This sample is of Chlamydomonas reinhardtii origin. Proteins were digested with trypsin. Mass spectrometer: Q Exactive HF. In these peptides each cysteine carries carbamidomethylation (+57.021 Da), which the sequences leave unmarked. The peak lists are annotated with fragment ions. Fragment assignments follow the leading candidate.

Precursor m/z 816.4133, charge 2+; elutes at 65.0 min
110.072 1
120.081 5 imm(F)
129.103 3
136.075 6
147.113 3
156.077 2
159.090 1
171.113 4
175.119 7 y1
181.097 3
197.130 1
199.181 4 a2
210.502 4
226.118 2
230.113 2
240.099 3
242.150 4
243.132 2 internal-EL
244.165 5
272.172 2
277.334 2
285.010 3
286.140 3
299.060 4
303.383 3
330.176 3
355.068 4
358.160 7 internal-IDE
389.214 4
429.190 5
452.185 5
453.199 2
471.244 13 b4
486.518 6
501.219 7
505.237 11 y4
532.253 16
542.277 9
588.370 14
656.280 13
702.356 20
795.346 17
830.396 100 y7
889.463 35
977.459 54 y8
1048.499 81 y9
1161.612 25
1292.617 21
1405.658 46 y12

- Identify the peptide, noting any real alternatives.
  IIDELAFPIDTNDR (90%)

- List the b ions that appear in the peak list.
  b4.

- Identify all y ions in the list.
  y1, y4, y7, y8, y9 and y12.